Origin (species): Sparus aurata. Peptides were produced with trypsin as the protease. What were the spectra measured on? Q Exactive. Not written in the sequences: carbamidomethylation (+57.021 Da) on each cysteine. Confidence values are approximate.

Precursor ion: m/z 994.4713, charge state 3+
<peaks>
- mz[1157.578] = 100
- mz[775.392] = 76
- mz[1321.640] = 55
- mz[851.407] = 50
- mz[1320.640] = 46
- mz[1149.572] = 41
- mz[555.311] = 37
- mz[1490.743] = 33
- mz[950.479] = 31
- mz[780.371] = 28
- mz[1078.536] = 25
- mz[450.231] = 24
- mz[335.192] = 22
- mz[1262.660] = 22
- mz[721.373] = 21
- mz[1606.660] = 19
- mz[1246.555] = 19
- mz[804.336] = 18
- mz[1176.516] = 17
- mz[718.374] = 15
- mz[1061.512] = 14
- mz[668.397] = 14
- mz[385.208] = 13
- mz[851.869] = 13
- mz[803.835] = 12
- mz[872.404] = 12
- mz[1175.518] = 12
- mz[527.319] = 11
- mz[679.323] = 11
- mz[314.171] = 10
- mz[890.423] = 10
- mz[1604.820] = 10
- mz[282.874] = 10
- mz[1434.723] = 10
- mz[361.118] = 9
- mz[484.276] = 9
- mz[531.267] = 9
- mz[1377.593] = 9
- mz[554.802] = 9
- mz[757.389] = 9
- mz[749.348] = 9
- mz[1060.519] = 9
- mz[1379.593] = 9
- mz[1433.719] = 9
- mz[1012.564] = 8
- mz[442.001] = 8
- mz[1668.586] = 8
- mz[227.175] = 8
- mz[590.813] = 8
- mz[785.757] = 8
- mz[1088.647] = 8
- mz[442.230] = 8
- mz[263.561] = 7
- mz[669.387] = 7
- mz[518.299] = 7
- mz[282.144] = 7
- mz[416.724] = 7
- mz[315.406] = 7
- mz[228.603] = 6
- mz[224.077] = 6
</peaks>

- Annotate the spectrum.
  227.175: b2+, 335.192: y3+, 361.118: int(MND), 679.323: y6+, 757.389: b7+, 780.371: y7+, 803.835: b15++, 804.336: b15++ 13C, 851.407: y8+, 851.869: b16-NH3++, 872.404: b8+, 950.479: y9+, 1060.519: y10-H2O+, 1061.512: y10-NH3+, 1078.536: y10+, 1149.572: y11+, 1175.518: b11+, 1176.516: b11+ 13C, 1246.555: b12+, 1262.660: y12+, 1377.593: b13+, 1604.820: y15+, 1606.660: b15+

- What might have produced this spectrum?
  ILGRSDDDSSEAMNDILAQVATNTETSK [99%]

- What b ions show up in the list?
  b2, b7, b8, b11, b12, b13 and b15.